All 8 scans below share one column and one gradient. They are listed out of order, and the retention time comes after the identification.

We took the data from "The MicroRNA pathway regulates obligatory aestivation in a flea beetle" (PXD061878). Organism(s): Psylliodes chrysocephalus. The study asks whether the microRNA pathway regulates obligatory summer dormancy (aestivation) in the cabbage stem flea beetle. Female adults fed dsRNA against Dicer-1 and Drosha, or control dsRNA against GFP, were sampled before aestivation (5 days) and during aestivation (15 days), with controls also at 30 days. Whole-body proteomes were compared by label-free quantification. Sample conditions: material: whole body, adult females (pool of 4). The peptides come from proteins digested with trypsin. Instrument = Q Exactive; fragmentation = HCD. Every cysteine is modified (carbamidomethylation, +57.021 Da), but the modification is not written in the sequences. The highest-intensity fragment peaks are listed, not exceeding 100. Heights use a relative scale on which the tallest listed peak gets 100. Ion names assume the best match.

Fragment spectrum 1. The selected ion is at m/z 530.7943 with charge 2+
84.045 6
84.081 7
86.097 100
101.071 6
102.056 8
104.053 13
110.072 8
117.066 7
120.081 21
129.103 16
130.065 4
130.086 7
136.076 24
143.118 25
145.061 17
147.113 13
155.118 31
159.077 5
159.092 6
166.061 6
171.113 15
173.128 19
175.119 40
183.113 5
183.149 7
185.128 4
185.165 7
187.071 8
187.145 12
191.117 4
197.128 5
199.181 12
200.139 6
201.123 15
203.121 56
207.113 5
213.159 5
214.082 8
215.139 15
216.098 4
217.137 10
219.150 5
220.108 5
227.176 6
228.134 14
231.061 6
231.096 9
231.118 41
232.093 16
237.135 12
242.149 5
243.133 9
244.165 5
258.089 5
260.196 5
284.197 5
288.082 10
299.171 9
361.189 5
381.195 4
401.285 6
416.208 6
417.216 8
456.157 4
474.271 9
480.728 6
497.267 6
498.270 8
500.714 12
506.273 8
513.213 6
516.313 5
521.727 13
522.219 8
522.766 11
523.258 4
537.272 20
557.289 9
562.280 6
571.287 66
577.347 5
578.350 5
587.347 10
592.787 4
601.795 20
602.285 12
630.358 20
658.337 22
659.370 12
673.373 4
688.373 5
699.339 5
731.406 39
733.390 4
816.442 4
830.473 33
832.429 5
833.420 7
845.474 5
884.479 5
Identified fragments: 175.119 y1 +R, 474.271 y4 +LAD, 630.358 y6 +GV, 731.406 y7 +T, 830.473 y8 +V, 231.118 b2 +VM, 203.121 a2, 284.197 int. VLA, 86.097 imm(L/I), 104.053 imm(M)
Leading candidate: VMVTGVLADR (confidence 99%)
RT: 34.1 min

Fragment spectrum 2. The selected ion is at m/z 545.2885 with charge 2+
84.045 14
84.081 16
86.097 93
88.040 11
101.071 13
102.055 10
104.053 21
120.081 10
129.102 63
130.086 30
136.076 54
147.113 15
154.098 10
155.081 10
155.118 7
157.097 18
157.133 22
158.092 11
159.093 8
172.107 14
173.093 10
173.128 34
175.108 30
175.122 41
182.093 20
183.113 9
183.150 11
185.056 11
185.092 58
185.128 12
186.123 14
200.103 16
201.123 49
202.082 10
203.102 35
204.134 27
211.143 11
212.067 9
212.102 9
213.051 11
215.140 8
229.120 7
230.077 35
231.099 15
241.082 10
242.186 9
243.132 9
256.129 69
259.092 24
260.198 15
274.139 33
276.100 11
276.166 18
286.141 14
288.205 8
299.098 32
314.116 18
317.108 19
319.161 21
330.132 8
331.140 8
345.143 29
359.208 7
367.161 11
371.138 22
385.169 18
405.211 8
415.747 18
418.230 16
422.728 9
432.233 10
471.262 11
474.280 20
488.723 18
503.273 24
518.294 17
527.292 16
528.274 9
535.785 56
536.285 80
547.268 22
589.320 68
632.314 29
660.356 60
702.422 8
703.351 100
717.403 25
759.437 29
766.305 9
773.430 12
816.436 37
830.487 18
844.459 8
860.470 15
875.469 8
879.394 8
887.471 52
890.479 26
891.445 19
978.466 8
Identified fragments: 175.122 y1 +R, 276.166 y2 +T, 405.211 y3 +E, 518.294 y4 +L, 589.320 y5 +A, 702.422 y6 +L, 759.437 y7 +G, 890.479 y8 +M, 200.103 b2 +QA, 331.140 b3 +M, 158.092 y1-NH3, 182.093 b2-H2O, 314.116 b3-NH3, 371.138 b4-NH3, 101.071 a1, 172.107 a2, 536.285 parent-H2O 2+, 84.045 imm(E-H2O), 86.097 imm(L/I), 102.055 imm(E), 104.053 imm(M)
Leading candidate: QAMGLALETR (confidence 99%)
RT: 31.0 min

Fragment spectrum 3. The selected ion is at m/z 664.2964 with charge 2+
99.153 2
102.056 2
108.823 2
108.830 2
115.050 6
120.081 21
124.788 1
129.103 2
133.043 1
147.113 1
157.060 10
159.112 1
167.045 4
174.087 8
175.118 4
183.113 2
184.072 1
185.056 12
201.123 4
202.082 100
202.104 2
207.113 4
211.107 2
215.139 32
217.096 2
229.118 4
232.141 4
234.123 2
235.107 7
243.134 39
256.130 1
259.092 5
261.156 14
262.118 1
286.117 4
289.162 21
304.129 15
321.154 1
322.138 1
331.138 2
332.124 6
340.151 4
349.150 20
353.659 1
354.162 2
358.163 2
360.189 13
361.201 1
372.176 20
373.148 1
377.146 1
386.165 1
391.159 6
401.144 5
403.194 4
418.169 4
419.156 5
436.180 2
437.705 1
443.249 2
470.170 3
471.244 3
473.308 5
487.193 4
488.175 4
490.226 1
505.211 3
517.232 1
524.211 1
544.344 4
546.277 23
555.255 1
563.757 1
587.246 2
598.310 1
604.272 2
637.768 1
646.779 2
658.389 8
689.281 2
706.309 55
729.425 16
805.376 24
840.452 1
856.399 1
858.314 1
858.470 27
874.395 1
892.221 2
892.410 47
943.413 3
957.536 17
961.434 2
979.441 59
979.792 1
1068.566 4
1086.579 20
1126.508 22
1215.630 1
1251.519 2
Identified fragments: 175.118 y1 +R, 232.141 y2 +G, 289.162 y3 +G, 546.277 y5 +WA, 706.309 y6 +C, 353.659 y6 2+, 805.376 y7 +V, 403.194 y7 2+, 892.410 y8 +S, 979.441 y9 +S, 490.226 y9 2+, 1126.508 y10 +F, 563.757 y10 2+, 202.082 b2 +SN, 349.150 b3 +F, 436.180 b4 +S, 689.281 y6-NH3, 874.395 y8-H2O, 437.705 y8-H2O 2+, 961.434 y9-H2O, 184.072 b2-H2O, 185.056 b2-NH3, 331.138 b3-H2O, 332.124 b3-NH3, 418.169 b4-H2O, 419.156 b4-NH3, 604.272 b6-H2O, 174.087 a2, 321.154 a3, 115.050 int. GG, 207.113 int. FS-CO, 217.096 int. FS-H2O, 234.123 int. NF-CO, 235.107 int. FS, 262.118 int. NF, 304.129 int. FSS-H2O, 322.138 int. FSS, 120.081 imm(F), 133.043 imm(C(cam))
Leading candidate: SNFSSVCWAGGR (confidence 99%)
Probable co-eluting peptide: LEEVEANAIVGGK (2+, m/z 664.86): 147.113 y1, 243.134 b2, 261.156 y3, 372.176 b3, 471.244 b4, 473.308 y5, 544.344 y6, 658.389 y7, 729.425 y8, 856.399 b8, 858.470 y9, 957.536 y10, 1086.579 y11
RT: 32.9 min

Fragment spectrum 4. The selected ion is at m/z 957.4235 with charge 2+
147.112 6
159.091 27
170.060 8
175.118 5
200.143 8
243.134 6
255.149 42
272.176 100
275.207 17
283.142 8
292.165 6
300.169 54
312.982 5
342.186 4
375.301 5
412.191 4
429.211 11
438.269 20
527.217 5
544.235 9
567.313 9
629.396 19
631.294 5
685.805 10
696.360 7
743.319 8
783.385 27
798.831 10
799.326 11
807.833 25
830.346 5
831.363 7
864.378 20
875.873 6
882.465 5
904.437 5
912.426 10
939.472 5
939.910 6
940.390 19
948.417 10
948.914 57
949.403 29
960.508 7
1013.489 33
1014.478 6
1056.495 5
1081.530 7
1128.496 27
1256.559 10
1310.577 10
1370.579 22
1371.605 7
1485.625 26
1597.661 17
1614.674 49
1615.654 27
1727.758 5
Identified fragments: 147.112 y1 +K, 275.207 y2 +K, 438.269 y3 +Y, 567.313 y4 +E, 696.360 y5 +E, 783.385 y6 +S, 912.426 y7 +E, 1128.496 y9 +DT, 1256.559 y10 +Q, 685.805 y11 2+ +N, 1485.625 y12 +D, 743.319 y12 2+, 1614.674 y13 +E, 807.833 y13 2+, 1727.758 y14 +L, 864.378 y14 2+, 300.169 b2 +WL, 429.211 b3 +E, 544.235 b4 +D, 1597.661 y13-NH3, 798.831 y13-H2O 2+, 799.326 y13-NH3 2+, 272.176 a2, 948.417 parent-H2O 2+, 948.914 parent-NH3 2+, 243.134 int. LE, 292.165 int. YK, 159.091 imm(W)
Leading candidate: WLEDNQDTESEEYKK (confidence 99%)
RT: 22.2 min

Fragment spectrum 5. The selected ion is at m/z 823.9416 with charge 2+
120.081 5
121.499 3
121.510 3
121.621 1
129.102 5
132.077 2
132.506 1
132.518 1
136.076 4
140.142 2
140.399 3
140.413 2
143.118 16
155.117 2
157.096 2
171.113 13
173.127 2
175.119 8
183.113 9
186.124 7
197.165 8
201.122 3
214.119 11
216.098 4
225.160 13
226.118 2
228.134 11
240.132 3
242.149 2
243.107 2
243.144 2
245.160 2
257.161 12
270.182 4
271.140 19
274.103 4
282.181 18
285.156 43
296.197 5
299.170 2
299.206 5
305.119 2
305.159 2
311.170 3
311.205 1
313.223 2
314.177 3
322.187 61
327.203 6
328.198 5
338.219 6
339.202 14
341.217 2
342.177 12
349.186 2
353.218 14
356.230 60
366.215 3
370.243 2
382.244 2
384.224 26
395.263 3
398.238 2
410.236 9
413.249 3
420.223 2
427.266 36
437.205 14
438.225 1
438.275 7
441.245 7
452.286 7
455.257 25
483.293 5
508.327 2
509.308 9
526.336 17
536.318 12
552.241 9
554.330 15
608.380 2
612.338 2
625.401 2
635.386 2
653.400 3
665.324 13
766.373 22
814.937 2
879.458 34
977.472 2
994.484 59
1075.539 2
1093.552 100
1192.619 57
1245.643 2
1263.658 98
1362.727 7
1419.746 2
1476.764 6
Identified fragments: 175.119 y1 +R, 322.187 y2 +F, 552.241 y4 +DD, 665.324 y5 +L, 766.373 y6 +T, 879.458 y7 +L, 994.484 y8 +D, 1093.552 y9 +V, 1192.619 y10 +V, 1263.658 y11 +A, 1362.727 y12 +V, 1419.746 y13 +G, 1476.764 y14 +G, 171.113 b2 +GL, 228.134 b3 +G, 285.156 b4 +G, 384.224 b5 +V, 455.257 b6 +A, 554.330 b7 +V, 653.400 b8 +V, 305.159 y2-NH3, 1075.539 y9-H2O, 1245.643 y11-H2O, 366.215 b5-H2O, 536.318 b7-H2O, 635.386 b8-H2O, 143.118 a2, 257.161 a4, 356.230 a5, 427.266 a6, 526.336 a7, 625.401 a8, 814.937 parent-H2O 2+, 129.102 int. GV-CO, 157.096 int. GV, 214.119 int. GGV, 270.182 int. VAV, 327.203 int. LGGV, 120.081 imm(F)
Leading candidate: GLGGVAVVDLTLDDFR (confidence 99%)
RT: 77.4 min

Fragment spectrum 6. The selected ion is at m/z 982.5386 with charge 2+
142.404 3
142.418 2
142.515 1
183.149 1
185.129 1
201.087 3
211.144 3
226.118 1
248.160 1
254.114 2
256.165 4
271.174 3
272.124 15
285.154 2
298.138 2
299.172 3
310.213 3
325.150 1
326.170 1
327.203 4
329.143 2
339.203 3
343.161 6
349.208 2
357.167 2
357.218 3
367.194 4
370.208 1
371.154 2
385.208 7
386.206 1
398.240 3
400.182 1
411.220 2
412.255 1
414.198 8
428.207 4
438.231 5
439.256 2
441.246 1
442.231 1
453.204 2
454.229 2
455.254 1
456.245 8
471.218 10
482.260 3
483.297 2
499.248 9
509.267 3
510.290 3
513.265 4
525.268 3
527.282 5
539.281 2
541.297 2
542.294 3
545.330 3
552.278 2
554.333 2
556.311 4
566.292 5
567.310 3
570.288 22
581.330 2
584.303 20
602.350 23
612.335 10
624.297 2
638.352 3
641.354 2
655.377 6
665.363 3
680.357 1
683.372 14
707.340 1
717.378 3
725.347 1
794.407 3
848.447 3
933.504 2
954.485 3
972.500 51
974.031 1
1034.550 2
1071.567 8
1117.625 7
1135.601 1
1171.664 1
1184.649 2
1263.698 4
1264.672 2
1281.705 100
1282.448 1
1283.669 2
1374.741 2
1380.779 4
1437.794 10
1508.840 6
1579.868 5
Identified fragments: 248.160 y2 +TK, 349.208 y3 +T, 545.330 y5 +PV, 602.350 y6 +G, 717.378 y7 +D, 972.500 y10 +PGT, 1071.567 y11 +V, 1184.649 y12 +I, 1281.705 y13 +P, 641.354 y13 2+, 1380.779 y14 +V, 1437.794 y15 +G, 1508.840 y16 +A, 1579.868 y17 +A, 201.087 b2 +EA, 272.124 b3 +A, 385.208 b4 +I, 456.245 b5 +A, 527.282 b6 +A, 584.303 b7 +G, 683.372 b8 +V, 954.485 y10-H2O, 1263.698 y13-H2O, 1264.672 y13-NH3, 254.114 b3-H2O, 367.194 b4-H2O, 438.231 b5-H2O, 509.267 b6-H2O, 566.292 b7-H2O, 665.363 b8-H2O, 556.311 a7, 655.377 a8, 974.031 parent-NH3 2+, 183.149 int. PI-CO, 185.129 int. AI, 211.144 int. PI, 256.165 int. AAI, 299.172 int. AAGV, 310.213 int. VPI, 327.203 int. AAIA, 371.154 int. PGTD
Leading candidate: EAAIAAGVPIVPGTDGPVTTK (confidence 99%)
Probable co-eluting peptide: KFTDVGSIPILPSQSFTK (2+, m/z 983.04): 482.260 y4, 794.407 y7, 848.447 b8, 1117.625 y10, 1171.664 b11
RT: 56.9 min

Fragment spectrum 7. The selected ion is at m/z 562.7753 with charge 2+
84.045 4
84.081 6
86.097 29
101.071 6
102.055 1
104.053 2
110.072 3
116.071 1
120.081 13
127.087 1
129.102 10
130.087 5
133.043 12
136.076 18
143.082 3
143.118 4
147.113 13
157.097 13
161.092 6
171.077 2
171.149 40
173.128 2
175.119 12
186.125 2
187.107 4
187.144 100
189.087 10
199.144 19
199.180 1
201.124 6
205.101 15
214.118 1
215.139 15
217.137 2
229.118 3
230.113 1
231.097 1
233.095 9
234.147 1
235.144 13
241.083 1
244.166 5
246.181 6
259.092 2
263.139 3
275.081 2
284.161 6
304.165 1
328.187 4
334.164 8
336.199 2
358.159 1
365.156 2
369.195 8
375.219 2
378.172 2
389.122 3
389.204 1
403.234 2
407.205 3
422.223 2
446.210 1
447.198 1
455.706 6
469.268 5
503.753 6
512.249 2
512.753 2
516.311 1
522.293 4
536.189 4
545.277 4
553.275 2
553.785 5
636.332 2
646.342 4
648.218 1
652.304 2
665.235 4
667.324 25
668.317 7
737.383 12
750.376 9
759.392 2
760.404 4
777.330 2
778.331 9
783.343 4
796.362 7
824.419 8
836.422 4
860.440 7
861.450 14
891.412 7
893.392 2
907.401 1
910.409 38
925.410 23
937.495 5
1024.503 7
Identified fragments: 147.113 y1 +K, 246.181 y2 +V, 375.219 y3 +E, 522.293 y4 +F, 636.332 y5 +N, 750.376 y6 +N, 910.409 y7 +C, 455.706 y7 2+, 512.249 y8 2+ +I, 215.139 b2 +TI, 129.102 y1-H2O, 130.087 y1-NH3, 893.392 y7-NH3, 447.198 y7-NH3 2+, 187.144 a2, 389.122 int. CNN, 536.189 int. CNNF, 84.045 imm(E-H2O), 84.081 imm(K-NH3), 86.097 imm(L/I), 102.055 imm(E), 120.081 imm(F), 133.043 imm(C(cam)), 512.753 y8 2+ iso1
Leading candidate: TICNNFEVK (confidence 99%)
RT: 24.4 min

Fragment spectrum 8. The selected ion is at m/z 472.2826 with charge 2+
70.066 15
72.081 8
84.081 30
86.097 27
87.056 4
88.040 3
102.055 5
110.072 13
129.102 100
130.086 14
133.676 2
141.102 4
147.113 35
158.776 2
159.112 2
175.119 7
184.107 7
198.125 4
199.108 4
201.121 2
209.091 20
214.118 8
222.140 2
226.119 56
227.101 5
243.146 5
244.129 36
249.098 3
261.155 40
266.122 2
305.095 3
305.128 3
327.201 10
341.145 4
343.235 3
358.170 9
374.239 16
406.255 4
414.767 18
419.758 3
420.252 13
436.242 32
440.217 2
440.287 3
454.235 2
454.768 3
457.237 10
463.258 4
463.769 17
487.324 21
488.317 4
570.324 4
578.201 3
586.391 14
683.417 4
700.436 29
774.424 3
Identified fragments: 147.113 y1 +K, 261.155 y2 +N, 374.239 y3 +I, 487.324 y4 +L, 586.391 y5 +V, 700.436 y6 +N, 414.767 y7 2+ +K, 244.129 b2 +DK, 358.170 b3 +N, 457.237 b4 +V, 570.324 b5 +L, 129.102 y1-H2O, 130.086 y1-NH3, 243.146 y2-H2O, 406.255 y7-NH3 2+, 226.119 b2-H2O, 227.101 b2-NH3, 341.145 b3-NH3, 440.217 b4-NH3, 88.040 a1, 463.769 parent-NH3 2+, 214.118 int. NV, 327.201 int. NVL, 440.287 int. NVLI, 72.081 imm(V), 84.081 imm(K-NH3), 86.097 imm(L/I), 87.056 imm(N)
Leading candidate: DKNVLINK (confidence 99%)
RT: 15.9 min